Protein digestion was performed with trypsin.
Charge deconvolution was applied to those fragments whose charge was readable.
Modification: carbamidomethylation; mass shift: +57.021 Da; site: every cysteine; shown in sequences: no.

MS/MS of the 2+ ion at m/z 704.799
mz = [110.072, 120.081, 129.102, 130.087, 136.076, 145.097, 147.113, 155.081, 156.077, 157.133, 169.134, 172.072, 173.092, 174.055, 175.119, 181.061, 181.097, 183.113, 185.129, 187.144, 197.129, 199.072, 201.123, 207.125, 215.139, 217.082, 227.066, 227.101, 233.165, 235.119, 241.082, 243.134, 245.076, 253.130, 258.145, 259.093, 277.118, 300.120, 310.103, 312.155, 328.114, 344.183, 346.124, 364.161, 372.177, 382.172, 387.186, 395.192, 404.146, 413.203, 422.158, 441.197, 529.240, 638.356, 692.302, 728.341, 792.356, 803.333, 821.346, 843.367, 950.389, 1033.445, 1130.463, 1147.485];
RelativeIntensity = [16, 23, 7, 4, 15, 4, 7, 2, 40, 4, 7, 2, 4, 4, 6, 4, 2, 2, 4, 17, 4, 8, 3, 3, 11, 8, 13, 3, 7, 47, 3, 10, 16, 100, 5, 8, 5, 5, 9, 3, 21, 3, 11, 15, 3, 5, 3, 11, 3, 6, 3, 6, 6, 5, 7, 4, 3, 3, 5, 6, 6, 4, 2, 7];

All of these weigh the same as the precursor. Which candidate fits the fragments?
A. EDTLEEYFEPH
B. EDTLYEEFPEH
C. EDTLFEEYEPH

EDTLEEYFEPH, candidate A. Per candidate, the matched b and y ions number 9 for A, 6 for B and 7 for C.

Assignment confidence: 99%
Peak assignments: 110.072 immonium H; 120.081 immonium F; 136.076 immonium Y; 156.077 y1; 187.144 TL-CO internal; 197.129 TL-H2O internal; 215.139 TL internal; 217.082 a2; 227.066 b2-H2O; 227.101 EP internal; 235.119 y2-H2O; 241.082 EE-H2O internal; 243.134 LE internal; 245.076 b2; 253.130 y2; 259.093 EE internal; 277.118 FE internal; 328.114 b3-H2O; 344.183 TLE internal; 346.124 b3; 364.161 y3-H2O; 372.177 LEE internal; 382.172 y3; 404.146 EEY-H2O internal; 422.158 EEY internal; 441.197 b4-H2O; 529.240 y4; 692.302 y5; 803.333 y6-H2O; 821.346 y6; 950.389 y7